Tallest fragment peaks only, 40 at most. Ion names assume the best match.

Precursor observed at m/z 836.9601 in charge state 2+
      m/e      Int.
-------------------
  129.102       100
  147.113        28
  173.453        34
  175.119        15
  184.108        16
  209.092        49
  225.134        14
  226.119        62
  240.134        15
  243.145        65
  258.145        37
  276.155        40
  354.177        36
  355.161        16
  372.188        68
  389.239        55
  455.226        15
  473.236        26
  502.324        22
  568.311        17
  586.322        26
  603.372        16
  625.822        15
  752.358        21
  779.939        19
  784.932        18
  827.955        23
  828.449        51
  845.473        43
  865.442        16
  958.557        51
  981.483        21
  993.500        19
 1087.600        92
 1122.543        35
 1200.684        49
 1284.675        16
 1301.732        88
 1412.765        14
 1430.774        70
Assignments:
147.113 y1 +K
276.155 y2 +E
389.239 y3 +I
502.324 y4 +I
603.372 y5 +T
845.473 y7 +NQ
958.557 y8 +L
1087.600 y9 +E
1200.684 y10 +I
1301.732 y11 +T
1430.774 y12 +E
779.939 y13^2 +K
243.145 b2 +NK
372.188 b3 +E
473.236 b4 +T
586.322 b5 +I
828.449 b7 +EL
1284.675 b11
129.102 y1-H2O
258.145 y2-H2O
1412.765 y12-H2O
225.134 b2-H2O
226.119 b2-NH3
354.177 b3-H2O
355.161 b3-NH3
455.226 b4-H2O
568.311 b5-H2O
827.955 p-H2O^2
Call: NKETIELNQTIIEK
Assignment confidence: 0.99
Error: +0.8 ppm | Share of listed intensity explained: 81% | Bonds covered: 12 of 13 | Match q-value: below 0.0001 | From protein: Uncharacterized protein (SMUL_0470, A0AA86AJC1) | Protein's organism: Sulfurospirillum multivorans | Measured neutral mass: 1671.906 Da
Probable co-eluting peptide: ATSYKEQISFVEDR/2 at m/z 836.91, with y1 175.119, y6 752.358, y7 865.442, y8 993.500, y9 1122.543

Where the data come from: Species in the dataset: Sulfurospirillum multivorans and Sulfurospirillum cavolei NBRC 109482. Conditions of this sample: material: cells; extract: crude extract, short SDS gel cleanup. Digestion protease: trypsin. MS2 spectra: HCD, acquired on Orbitrap Fusion.